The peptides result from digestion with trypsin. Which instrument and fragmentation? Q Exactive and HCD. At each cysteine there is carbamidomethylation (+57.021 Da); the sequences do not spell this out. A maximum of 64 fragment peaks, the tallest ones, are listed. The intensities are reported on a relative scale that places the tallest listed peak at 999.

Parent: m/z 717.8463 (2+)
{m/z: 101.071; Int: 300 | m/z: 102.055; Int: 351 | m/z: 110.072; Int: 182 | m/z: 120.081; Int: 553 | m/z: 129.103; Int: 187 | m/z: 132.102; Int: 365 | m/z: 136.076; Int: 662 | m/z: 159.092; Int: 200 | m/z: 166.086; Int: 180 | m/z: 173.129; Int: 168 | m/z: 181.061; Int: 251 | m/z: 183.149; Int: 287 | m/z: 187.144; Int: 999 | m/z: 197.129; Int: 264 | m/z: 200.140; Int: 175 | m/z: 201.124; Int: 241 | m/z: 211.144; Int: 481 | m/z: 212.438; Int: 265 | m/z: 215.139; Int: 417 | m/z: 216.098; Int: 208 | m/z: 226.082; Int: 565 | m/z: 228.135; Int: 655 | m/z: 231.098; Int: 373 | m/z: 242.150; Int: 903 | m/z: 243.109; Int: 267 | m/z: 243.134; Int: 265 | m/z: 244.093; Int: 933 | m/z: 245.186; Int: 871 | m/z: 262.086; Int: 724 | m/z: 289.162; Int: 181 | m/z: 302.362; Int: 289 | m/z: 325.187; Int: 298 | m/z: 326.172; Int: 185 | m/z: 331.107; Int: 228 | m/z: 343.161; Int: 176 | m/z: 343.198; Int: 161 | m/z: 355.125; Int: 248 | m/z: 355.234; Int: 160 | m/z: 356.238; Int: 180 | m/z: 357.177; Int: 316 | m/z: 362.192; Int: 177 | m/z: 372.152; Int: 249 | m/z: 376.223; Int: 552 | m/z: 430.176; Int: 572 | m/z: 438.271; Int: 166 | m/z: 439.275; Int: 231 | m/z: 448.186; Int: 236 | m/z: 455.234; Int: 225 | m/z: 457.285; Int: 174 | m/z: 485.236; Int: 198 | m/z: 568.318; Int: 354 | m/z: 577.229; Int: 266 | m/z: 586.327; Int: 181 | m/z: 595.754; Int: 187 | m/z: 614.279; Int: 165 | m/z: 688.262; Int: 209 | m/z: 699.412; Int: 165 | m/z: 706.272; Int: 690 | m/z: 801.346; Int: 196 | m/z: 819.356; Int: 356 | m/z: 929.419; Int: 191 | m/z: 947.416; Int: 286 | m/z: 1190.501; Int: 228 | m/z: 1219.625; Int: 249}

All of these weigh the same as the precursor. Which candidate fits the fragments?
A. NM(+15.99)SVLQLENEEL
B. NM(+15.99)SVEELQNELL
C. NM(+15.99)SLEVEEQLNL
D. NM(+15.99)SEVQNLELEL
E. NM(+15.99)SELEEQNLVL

Final answer: B, NM(+15.99)SVEELQNELL.

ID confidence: confident
Annotation: 132.102 = y1, 245.186 = y2, 262.086 = b2, 448.186 = b4, 577.229 = b5, 706.272 = b6, 819.356 = b7, 947.416 = b8, 1190.501 = b10, 331.107 = b3-H2O, 430.176 = b4-H2O, 688.262 = b6-H2O, 801.346 = b7-H2O, 357.177 = int(NEL), 372.152 = int(QNE), 485.236 = int(ELQN), 101.071 = imm. Q, 102.055 = imm. E